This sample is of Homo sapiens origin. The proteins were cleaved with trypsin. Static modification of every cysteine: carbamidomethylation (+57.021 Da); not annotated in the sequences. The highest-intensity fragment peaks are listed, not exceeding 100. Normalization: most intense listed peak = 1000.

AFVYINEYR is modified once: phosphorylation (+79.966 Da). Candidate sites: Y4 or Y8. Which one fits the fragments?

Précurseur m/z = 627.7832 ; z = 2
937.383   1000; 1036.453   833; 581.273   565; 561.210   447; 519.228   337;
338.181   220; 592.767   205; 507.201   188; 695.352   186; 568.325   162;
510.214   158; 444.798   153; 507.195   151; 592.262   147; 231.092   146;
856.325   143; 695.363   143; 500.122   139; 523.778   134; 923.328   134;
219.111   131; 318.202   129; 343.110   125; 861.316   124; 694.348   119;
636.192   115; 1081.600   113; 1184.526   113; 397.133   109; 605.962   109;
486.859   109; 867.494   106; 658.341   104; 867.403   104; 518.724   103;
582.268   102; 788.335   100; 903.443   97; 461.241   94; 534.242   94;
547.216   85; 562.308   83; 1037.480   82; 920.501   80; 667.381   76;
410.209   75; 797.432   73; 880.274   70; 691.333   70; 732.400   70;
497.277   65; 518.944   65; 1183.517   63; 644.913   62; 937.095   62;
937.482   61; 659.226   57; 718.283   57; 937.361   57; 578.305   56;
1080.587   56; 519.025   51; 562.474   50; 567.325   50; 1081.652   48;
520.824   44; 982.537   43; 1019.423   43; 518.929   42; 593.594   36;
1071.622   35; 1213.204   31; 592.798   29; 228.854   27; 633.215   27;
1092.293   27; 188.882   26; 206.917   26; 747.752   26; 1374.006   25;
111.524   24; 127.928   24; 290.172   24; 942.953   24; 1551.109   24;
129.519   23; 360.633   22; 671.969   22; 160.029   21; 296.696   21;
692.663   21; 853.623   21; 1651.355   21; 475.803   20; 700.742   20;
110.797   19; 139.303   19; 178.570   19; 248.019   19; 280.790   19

Ion evidence (y2+ at 338.181, b4+ at 561.210 and y4+ at 581.273) fits Y4, not Y8. The residue carrying it is Y4: AFVY[+79.9663]INEYR.

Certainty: 99%
Ion assignments: 338.181 y2+, 581.273 y4+, 694.348 y5+, 937.383 y6+, 1036.453 y7+, 518.724 y7++, 1183.517 y8+, 592.262 y8++, 219.111 b2+, 561.210 b4+, 788.335 b6+, 1019.423 y7-NH3+, 510.214 y7-NH3++, 592.767 y8++ iso1